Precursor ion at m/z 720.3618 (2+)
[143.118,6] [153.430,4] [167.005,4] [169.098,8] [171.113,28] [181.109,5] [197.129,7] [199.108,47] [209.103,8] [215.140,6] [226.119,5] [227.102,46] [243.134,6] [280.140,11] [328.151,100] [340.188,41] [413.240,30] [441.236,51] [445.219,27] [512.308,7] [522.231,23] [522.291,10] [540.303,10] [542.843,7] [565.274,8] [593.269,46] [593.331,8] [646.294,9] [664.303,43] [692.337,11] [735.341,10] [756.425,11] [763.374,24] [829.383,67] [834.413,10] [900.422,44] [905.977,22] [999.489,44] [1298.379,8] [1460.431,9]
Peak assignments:
169.098,AP internal
171.113,a2
181.109,AH-CO internal
199.108,b2
209.103,AH internal
215.140,EI-CO internal
227.102,PE internal
243.134,EI internal
280.140,AHA internal
328.151,b3
340.188,PEI internal
413.240,a4
441.236,b4
445.219,y4
512.308,a5
522.231,PESAH internal
522.291,b5-H2O
540.303,b5
593.269,PESAHA internal
593.331,b6-H2O
829.383,y8
900.422,y9
999.489,y10
Suggested sequence: TPEIVAPESAHAAF [probable]
Calculated mass: 1438.7092 Da
Error: -0.1 ppm
Explained intensity: 77%
Bond coverage: 6 of 13
Organism: Mus musculus
Residues whose order the peaks leave open: T1-P2, P7-A10, H11-F14

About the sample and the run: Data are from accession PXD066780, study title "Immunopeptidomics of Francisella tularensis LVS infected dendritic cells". The samples were not digested with a protease. Source instrument: Q Exactive.